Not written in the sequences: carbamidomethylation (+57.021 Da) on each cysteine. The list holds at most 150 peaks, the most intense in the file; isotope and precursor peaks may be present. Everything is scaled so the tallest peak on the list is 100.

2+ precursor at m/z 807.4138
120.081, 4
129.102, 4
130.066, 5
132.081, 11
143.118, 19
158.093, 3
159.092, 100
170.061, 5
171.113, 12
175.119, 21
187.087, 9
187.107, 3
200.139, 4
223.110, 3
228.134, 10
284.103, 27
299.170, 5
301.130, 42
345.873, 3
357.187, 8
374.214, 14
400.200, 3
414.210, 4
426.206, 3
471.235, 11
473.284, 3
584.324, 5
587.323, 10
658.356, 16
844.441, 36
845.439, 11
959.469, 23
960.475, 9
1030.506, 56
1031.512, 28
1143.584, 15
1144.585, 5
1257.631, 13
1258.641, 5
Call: AVWNIADWANVAQR
Conf.: very strong, 99%
Chemical formula: C73H108N22O20 | Calculated monoisotopic mass: 1612.8110 Da | Intensity explained: 86% | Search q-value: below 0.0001 | Neutral mass: 1612.813 Da
Annotation: 143.118: a2, 158.093: y1-NH3, 159.092: W immonium, 171.113: b2, 175.119: y1, 200.139: internal NI-CO, 228.134: internal NI, 299.170: internal NIA, 301.130: internal WN, 357.187: b3, 374.214: y3, 400.200: internal VWN, 414.210: y7-NH3++, 471.235: b4, 473.284: y4, 584.324: b5, 587.323: y5, 658.356: y6, 844.441: y7, 845.439: y7 M+1, 959.469: y8, 960.475: y8 M+1, 1030.506: y9, 1031.512: y9 M+1, 1143.584: y10, 1144.585: y10 M+1, 1257.631: y11, 1258.641: y11 M+1

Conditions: The sample comes from Microbacterium sp. LEw-1055. Recorded for this sample: strain: Viu22. The protein sample was treated with trypsin for digestion. The peptides were measured on Q Exactive HF.